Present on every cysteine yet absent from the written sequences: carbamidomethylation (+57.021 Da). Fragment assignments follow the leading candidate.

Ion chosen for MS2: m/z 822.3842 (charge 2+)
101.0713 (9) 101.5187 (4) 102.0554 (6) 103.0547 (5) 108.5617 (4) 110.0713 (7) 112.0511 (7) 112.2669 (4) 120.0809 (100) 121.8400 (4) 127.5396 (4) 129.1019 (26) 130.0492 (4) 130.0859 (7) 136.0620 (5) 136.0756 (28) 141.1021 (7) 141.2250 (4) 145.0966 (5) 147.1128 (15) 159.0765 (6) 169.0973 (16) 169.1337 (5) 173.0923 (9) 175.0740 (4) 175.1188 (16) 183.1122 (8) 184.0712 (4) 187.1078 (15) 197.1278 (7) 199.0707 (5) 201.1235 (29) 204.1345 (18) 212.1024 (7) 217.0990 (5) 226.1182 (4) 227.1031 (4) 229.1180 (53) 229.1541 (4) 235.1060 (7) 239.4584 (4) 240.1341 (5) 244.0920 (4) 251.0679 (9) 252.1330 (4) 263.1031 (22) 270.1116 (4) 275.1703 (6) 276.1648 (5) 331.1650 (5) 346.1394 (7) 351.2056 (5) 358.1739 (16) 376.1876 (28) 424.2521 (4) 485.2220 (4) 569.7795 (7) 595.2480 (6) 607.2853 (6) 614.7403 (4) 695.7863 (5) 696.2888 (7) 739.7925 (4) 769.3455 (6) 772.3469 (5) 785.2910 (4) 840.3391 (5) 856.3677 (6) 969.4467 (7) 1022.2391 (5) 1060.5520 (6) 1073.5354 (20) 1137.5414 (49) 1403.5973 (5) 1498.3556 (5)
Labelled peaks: 147.1128: y1 | 204.1345: y2 | 769.3455: y7 | 856.3677: y8 | 969.4467: y9 | 485.2220: y9(2+) | 1137.5414: y11 | 229.1180: b2 | 376.1876: b3 | 129.1019: y1-H2O | 130.0859: y1-NH3 | 187.1078: y2-NH3 | 358.1739: b3-H2O | 102.0554: a1 | 201.1235: a2 | 141.1021: internal PA-CO | 169.0973: internal PA | 120.0809: F immonium
Call: EVFMPALSSTM(+15.99)TEGK
Est. probability: 99%
Modified residues: oxidation on M11
Molecular formula: C70H114N16O25S2
Mass error: -2.7 ppm
Intensity explained: 53%
Cleavages seen: 8 of 14
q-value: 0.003
Observed mass: 1642.754 Da

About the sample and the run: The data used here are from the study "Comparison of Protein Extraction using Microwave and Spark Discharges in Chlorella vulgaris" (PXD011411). Species of origin: Chlorella vulgaris. The study compares protein extraction from the green alga Chlorella vulgaris by classical microwave treatment and by a self-developed spark discharge (plasma), and looks at protein modifications to judge which method is gentler. Proteins were recovered from the supernatant and the pellet, processed either directly after treatment or after 2 h incubation on ice. Recorded for this sample: material: whole cells; treatment: spark discharge; extract: pellet; time: directly processed. Digest: trypsin. The measurements used Q Exactive as the mass spectrometer and HCD for fragmentation.